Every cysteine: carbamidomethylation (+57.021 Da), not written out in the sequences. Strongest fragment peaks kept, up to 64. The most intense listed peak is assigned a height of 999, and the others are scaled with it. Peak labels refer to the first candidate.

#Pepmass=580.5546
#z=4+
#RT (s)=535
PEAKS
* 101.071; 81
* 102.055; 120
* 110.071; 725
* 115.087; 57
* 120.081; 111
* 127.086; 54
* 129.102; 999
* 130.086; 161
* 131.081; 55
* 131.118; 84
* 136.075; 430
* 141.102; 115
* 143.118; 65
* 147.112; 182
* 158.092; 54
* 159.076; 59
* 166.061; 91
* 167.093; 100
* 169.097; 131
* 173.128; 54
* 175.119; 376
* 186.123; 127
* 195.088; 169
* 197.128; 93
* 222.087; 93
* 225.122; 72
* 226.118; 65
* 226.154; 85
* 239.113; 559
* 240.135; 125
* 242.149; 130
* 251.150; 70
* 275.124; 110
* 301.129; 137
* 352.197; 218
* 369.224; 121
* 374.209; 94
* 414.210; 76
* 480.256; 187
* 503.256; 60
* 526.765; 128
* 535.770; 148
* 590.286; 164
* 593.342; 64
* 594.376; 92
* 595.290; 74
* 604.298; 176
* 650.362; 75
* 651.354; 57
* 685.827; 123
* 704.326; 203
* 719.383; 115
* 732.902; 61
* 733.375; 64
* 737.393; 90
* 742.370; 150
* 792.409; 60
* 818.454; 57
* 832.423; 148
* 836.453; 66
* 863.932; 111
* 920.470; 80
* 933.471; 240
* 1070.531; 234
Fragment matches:
175.119: y1 +R
374.209: y3 +QA
503.256: y4 +E
590.286: y5 +S
704.326: y6 +N
832.423: y7 +K
933.471: y8 +T
1070.531: y9 +H
535.770: y9^2
604.298: y10^2 +H
685.827: y11^2 +Y
742.370: y12^2 +L
863.932: y15^2 +GSV
920.470: y16^2 +L
239.113: b2 +TH
352.197: b3 +L
480.256: b4 +Q
593.342: b5 +L
650.362: b6 +G
737.393: b7 +S
836.453: b8 +V
158.092: y1-NH3
526.765: y9-H2O^2
595.290: y10-H2O^2
733.375: y12-H2O^2
719.383: b7-H2O
818.454: b8-H2O
242.149: internal-LQ
251.150: internal-HL
275.124: internal-HH
301.129: internal-YH
414.210: internal-LYH
101.071: immonium Q
102.055: immonium E
110.071: immonium H
136.075: immonium Y
Candidates:
  THLQLGSVLYHHTKNSEQAR, 99%
Calculated monoisotopic mass: 2318.1880 Da
Explained intensity: 63%
Protein: MAU2 chromatid cohesion factor homolog (MAU2, Q9Y6X3)
Position in protein: 67-86
Residues whose order the peaks leave open: T1-H2, Q18-A19

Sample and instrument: Sample species: Homo sapiens. Experimental condition: material: peripheral blood mononuclear cells; treatment: inflammatory stimulation plus dexamethasone; extract: nuclear proteins; method: Q Exactive LC-MS/MS. Cleavage enzyme: trypsin. Fragmentation technique: HCD.